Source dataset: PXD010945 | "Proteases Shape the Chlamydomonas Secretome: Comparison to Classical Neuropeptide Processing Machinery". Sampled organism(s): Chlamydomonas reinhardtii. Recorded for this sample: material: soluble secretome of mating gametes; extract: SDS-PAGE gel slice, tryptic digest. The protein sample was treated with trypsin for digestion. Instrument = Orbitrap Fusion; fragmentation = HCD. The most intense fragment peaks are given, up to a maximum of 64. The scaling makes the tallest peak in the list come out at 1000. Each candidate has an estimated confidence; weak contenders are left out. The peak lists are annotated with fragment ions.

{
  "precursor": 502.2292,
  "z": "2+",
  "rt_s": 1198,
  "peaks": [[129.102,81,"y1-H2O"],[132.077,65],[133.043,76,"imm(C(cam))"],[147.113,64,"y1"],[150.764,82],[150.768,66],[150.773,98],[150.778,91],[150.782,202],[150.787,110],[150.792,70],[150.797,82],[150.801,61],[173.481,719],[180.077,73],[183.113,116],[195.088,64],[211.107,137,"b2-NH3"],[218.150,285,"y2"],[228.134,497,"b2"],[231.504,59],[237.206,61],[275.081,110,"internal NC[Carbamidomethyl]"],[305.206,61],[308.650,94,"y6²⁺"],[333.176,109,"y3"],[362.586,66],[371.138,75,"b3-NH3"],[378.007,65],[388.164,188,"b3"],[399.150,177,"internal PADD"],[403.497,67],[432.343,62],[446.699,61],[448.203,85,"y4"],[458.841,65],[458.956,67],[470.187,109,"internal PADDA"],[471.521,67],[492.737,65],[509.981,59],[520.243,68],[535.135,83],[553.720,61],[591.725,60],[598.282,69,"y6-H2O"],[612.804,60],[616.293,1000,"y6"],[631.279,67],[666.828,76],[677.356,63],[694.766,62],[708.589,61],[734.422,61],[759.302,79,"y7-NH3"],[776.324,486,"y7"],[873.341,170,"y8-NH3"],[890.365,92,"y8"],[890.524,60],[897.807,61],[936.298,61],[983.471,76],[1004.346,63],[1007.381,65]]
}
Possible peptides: {"LNC[Carbamidomethyl]PADDAK": "firm"}
Chemical formula: C40H66N12O16S | Precursor error: -0.2 ppm | Intensity explained: 51% | Bonds covered: 7 of 8 | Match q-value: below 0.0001 | Observed mass: 1002.444 Da | Order taken from the database: P4-A5